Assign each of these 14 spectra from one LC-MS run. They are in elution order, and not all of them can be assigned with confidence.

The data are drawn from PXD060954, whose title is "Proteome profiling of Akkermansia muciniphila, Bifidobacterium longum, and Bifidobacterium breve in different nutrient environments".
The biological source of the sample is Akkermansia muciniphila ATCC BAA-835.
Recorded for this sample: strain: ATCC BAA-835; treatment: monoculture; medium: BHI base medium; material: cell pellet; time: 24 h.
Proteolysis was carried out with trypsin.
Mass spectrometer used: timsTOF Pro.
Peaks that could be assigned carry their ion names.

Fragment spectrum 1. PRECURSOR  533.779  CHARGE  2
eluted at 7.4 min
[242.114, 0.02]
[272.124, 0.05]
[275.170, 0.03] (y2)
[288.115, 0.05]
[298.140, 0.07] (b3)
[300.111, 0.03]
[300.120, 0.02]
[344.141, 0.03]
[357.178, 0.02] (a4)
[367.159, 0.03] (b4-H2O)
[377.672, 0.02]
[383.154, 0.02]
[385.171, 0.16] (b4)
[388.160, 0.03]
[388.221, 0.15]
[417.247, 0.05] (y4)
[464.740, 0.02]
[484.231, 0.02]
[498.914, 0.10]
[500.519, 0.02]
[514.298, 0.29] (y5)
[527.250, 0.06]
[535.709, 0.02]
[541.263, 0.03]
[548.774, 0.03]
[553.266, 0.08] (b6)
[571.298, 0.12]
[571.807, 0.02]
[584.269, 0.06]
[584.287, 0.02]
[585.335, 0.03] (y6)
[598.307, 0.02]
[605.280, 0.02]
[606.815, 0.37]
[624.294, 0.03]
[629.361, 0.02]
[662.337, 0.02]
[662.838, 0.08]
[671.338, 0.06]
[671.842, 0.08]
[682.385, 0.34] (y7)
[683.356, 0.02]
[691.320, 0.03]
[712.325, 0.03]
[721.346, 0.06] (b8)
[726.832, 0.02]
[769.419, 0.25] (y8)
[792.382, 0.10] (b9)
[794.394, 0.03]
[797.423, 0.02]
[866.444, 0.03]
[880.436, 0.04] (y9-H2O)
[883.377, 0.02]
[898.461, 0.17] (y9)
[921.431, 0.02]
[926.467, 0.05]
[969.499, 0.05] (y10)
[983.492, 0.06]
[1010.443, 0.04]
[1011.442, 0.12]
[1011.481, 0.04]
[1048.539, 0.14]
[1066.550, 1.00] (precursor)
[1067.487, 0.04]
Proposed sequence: PAESPAPAAQK [0.99]

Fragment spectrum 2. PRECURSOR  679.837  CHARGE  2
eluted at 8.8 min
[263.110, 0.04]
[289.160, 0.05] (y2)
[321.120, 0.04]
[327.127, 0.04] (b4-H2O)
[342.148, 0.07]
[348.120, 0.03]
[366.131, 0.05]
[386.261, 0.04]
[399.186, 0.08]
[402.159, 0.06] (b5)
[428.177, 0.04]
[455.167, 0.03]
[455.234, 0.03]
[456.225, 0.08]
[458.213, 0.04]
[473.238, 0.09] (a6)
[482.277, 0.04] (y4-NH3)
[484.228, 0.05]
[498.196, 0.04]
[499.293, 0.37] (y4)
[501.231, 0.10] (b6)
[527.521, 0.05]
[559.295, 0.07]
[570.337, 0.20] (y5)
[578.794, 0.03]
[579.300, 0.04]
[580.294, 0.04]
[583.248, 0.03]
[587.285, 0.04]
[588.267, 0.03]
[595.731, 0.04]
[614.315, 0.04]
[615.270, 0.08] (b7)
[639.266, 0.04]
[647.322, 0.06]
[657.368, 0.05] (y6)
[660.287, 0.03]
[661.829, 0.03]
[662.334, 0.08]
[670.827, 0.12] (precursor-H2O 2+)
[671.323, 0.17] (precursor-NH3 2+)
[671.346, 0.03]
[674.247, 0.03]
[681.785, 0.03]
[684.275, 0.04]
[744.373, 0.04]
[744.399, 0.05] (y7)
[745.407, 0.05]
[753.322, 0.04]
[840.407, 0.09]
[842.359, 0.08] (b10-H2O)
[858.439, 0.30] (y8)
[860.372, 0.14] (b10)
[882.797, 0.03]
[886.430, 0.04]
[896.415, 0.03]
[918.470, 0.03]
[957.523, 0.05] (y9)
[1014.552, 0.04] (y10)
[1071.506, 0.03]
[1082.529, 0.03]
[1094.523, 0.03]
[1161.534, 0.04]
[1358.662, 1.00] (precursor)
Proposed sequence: EGGTGVNSSAPIRN [0.99]

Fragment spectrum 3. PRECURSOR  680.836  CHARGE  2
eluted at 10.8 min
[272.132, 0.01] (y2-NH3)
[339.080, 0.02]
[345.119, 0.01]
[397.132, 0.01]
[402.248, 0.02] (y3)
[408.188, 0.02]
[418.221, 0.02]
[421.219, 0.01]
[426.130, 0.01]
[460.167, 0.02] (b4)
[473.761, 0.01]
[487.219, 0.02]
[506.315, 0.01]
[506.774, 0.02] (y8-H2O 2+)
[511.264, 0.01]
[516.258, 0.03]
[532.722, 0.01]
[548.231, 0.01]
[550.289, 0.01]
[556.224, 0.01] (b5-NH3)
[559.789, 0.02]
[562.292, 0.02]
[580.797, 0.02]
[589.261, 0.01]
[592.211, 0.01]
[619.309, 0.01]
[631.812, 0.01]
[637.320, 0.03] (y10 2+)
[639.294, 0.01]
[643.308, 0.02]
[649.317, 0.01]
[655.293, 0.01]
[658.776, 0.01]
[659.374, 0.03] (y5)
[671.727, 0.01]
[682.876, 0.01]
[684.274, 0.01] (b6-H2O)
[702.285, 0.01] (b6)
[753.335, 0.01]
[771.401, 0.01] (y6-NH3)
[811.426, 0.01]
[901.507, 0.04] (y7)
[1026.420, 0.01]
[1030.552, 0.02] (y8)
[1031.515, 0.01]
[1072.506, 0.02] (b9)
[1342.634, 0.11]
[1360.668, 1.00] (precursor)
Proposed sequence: SNEELEKELNR [0.90]

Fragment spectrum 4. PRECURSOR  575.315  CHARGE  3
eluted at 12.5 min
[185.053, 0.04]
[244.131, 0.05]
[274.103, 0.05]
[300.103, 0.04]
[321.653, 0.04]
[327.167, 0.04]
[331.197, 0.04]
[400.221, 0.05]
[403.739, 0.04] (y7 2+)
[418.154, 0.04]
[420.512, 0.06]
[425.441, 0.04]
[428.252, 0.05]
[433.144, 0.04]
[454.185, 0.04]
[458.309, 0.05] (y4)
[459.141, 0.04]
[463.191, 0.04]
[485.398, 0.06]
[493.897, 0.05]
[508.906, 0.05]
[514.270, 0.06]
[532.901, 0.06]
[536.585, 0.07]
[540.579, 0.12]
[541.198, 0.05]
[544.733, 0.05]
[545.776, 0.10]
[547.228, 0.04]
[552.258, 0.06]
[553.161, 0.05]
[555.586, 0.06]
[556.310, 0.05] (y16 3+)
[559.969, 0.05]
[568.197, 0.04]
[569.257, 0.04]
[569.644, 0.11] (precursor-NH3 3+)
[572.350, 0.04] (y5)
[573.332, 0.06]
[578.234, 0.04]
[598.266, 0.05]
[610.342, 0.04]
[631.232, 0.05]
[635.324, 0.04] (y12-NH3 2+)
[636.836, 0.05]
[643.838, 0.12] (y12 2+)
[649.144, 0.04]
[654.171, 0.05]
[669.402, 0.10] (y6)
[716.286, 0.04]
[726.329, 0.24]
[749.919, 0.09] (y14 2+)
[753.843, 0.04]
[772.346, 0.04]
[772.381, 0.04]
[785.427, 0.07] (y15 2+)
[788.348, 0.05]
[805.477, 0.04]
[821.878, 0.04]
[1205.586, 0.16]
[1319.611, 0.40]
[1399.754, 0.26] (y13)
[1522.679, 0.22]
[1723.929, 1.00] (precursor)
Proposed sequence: GPAVIHGTANHPNLVAR [0.99]

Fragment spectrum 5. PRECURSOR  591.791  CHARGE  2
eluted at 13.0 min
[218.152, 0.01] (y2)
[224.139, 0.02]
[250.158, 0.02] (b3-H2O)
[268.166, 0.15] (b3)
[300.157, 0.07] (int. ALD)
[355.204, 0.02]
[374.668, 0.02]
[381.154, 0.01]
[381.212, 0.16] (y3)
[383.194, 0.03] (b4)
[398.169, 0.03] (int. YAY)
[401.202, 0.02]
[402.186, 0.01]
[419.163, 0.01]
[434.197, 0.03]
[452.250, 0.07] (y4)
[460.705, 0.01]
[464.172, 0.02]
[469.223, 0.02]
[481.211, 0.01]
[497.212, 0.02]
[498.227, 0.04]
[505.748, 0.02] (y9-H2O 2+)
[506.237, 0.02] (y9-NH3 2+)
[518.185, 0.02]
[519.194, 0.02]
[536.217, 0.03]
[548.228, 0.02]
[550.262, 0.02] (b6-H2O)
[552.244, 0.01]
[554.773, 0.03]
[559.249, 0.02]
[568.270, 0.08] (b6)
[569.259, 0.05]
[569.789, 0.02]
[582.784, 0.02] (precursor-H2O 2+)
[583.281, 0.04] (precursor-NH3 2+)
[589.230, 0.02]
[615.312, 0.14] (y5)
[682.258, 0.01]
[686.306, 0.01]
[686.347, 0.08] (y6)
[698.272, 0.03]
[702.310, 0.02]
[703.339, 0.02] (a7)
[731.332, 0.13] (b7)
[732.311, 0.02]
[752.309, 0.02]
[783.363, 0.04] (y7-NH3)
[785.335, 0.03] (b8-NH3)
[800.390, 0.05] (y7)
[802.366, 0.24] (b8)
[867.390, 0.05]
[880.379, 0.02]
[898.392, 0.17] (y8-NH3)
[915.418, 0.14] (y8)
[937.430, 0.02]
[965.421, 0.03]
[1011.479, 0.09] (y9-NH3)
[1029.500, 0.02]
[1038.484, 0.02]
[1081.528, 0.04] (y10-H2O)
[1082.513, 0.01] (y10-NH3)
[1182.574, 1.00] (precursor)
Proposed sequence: T(-18.01)ALDNAYAYAK [0.35] or something unlisted [0.65]

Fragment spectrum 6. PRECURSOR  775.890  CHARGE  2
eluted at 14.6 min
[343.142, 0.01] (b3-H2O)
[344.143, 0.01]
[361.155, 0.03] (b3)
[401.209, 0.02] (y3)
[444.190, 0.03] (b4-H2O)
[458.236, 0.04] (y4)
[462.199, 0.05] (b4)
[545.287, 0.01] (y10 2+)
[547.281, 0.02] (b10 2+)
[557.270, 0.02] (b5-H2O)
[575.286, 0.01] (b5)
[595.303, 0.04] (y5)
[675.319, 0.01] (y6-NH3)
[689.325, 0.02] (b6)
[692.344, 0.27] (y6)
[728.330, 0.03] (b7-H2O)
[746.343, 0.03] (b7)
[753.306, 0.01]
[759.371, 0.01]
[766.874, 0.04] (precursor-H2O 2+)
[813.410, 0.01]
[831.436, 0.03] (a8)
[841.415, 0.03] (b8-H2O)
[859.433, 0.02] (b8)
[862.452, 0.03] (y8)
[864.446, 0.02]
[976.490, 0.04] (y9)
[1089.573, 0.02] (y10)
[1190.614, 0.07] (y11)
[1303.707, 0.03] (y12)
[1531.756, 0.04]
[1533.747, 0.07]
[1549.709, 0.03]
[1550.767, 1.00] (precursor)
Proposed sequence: C(+57.02)SLTINGIPHGPER [0.99]

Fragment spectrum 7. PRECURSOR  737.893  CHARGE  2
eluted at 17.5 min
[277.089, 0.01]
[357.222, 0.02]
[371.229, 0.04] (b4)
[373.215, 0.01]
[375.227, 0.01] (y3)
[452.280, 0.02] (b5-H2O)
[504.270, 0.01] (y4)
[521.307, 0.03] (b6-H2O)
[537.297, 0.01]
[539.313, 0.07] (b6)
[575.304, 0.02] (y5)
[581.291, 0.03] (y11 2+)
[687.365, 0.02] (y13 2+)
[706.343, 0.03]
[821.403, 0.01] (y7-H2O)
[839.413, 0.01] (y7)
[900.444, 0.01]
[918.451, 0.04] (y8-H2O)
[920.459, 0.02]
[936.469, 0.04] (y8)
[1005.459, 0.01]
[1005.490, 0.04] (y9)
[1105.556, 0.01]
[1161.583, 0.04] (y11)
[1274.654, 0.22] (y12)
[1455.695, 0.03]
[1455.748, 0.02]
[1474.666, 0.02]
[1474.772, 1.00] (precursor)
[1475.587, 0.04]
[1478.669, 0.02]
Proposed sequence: TVLGVS(-18.01)PTYAELDK [0.90]

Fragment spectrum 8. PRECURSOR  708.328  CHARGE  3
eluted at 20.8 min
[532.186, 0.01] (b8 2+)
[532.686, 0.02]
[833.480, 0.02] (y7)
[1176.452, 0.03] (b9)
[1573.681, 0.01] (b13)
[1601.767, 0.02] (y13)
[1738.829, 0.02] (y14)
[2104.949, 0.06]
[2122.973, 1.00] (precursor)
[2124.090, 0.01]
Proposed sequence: C(+39.99)LQHEC(+57.02)DHLNGILFVER [0.40] or something unlisted [0.60]

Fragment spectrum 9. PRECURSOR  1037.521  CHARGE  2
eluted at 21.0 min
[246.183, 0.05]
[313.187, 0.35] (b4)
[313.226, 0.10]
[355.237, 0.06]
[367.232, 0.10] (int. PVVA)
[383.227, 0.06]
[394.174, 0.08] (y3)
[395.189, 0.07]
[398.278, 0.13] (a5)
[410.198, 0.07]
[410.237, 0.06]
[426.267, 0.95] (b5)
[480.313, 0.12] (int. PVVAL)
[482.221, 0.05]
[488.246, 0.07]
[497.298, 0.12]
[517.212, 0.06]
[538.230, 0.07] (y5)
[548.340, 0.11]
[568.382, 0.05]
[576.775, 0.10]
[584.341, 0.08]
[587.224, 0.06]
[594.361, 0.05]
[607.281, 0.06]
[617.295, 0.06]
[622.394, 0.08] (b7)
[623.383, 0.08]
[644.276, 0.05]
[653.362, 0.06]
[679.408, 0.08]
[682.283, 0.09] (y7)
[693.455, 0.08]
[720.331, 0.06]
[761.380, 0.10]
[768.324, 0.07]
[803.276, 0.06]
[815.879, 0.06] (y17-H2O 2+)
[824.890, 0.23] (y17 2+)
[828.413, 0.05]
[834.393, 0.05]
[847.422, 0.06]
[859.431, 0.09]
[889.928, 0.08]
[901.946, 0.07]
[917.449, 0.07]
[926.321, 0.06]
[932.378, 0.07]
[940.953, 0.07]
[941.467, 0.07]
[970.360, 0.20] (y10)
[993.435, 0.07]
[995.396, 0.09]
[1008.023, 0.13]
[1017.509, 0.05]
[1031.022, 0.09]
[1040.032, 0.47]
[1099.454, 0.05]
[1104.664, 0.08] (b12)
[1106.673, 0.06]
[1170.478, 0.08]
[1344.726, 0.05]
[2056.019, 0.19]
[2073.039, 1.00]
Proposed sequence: AAVAIPVVALAQGAC(+57.02)GSGSC(+57.02)SK [0.75] or something unlisted [0.25]

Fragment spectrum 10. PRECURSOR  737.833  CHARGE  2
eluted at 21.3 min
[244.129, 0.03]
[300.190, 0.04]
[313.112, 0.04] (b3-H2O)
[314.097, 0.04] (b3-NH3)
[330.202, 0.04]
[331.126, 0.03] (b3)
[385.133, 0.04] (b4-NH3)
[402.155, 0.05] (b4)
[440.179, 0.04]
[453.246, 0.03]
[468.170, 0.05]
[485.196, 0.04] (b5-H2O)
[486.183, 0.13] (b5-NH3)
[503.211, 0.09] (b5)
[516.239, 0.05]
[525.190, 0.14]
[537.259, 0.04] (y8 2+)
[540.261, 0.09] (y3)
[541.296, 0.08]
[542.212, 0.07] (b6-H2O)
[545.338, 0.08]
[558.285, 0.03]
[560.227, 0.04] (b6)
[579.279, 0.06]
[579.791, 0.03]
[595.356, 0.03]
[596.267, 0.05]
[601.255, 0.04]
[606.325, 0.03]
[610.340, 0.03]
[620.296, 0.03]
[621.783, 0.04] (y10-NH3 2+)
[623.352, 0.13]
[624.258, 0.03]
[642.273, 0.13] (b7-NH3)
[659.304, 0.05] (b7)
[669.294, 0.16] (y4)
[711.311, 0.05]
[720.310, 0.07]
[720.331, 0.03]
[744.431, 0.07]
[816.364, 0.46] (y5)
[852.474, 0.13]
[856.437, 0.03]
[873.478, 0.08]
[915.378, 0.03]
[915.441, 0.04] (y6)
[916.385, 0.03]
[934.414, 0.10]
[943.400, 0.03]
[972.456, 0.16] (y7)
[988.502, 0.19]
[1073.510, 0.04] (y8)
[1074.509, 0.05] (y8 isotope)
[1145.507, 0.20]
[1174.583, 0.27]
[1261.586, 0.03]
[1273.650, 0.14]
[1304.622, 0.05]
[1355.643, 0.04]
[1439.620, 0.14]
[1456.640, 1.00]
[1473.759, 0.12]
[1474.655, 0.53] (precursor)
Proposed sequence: QSDATGVFEFW(+31.99)R [0.85] or something unlisted [0.15]

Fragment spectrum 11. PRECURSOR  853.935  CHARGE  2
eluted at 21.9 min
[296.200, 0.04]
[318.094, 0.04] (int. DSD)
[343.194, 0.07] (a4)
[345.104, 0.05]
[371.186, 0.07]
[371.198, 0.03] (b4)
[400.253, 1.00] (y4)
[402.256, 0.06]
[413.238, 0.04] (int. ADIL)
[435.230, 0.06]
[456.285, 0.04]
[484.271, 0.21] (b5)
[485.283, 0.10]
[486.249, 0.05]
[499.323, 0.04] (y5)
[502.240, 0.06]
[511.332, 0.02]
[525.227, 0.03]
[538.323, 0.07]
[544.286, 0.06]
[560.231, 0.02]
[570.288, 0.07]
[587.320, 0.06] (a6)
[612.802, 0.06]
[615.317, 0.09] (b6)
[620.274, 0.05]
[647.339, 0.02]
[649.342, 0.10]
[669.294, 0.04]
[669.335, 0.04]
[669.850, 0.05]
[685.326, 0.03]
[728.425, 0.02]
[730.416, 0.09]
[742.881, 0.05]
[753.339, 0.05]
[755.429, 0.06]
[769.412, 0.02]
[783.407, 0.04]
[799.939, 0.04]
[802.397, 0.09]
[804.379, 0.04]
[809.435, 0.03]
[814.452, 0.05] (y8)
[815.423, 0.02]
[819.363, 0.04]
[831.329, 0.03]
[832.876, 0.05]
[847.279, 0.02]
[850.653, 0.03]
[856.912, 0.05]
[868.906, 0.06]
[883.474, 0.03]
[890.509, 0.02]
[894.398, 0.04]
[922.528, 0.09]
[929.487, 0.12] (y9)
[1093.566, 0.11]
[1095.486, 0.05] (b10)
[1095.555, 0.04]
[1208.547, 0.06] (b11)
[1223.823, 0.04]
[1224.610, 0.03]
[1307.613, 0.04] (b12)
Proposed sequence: AADILMYDSDLVPVGK [0.99]

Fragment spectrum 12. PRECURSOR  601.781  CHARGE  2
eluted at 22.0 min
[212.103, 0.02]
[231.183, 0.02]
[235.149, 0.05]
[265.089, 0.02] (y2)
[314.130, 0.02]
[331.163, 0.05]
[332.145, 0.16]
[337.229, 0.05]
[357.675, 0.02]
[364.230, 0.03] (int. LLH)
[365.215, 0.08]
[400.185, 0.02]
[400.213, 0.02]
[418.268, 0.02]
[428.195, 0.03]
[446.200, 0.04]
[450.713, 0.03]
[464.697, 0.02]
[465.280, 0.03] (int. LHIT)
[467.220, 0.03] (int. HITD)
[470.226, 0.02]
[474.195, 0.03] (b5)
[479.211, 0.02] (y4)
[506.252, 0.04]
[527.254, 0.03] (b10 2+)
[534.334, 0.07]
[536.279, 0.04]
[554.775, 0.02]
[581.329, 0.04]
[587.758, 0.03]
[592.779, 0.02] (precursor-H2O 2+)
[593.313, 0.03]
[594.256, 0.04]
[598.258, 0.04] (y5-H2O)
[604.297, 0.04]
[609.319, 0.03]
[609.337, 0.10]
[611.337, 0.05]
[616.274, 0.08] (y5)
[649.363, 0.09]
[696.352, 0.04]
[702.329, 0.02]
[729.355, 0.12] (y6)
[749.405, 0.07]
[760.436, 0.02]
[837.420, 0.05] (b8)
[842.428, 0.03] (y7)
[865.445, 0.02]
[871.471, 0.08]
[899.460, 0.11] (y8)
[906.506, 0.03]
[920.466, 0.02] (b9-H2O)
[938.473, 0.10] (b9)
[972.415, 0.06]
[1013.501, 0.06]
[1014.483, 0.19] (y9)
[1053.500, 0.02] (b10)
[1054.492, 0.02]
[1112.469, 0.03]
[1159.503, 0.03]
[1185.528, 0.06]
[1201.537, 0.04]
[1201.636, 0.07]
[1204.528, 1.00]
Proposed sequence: GMDGLLHITDM [0.99]

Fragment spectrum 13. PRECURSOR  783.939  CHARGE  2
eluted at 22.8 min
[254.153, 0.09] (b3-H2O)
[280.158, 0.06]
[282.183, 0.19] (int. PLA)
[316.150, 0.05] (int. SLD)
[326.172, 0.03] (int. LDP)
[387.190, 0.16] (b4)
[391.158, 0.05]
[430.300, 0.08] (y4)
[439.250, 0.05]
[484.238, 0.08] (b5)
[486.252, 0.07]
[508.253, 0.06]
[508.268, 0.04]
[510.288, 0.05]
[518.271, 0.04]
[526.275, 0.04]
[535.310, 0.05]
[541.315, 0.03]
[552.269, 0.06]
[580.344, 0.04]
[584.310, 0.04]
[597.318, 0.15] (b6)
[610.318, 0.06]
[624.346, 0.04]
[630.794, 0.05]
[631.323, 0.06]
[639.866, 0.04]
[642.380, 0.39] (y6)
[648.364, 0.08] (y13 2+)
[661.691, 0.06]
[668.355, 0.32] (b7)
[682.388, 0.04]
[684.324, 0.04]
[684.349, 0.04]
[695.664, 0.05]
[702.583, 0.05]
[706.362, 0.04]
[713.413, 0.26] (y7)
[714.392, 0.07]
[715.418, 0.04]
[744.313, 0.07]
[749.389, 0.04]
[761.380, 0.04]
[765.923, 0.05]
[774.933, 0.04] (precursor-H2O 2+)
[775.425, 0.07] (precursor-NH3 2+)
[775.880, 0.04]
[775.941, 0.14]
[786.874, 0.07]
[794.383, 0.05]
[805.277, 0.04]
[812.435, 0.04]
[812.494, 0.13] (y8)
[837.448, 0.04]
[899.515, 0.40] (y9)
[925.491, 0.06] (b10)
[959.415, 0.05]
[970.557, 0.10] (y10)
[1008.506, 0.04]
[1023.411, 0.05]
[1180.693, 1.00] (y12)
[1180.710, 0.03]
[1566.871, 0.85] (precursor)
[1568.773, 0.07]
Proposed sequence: ASLDPLASVAPDLVAK [0.99]

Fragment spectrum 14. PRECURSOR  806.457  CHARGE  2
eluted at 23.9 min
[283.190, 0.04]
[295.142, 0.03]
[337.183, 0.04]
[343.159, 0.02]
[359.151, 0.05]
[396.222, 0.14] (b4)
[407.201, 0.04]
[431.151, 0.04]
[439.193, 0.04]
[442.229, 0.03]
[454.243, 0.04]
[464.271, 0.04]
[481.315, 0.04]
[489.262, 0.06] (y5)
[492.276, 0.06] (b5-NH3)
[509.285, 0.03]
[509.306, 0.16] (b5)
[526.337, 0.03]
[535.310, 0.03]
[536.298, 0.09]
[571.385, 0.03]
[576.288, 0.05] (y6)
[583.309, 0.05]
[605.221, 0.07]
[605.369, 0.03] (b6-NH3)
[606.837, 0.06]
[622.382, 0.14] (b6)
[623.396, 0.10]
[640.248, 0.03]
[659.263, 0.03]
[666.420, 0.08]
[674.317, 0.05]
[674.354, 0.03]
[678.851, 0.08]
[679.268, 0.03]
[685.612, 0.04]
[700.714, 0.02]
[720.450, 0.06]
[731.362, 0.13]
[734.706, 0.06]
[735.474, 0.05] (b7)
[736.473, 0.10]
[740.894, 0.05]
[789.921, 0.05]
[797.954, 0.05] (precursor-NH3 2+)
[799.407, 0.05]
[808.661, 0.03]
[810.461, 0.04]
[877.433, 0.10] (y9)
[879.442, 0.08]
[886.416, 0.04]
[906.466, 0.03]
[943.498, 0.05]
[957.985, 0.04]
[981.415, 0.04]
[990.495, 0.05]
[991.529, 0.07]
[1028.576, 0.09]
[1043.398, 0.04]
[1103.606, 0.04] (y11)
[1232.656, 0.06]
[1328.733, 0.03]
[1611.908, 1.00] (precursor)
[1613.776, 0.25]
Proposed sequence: PLANILIFGPSGEVGK [0.85] or something unlisted [0.15]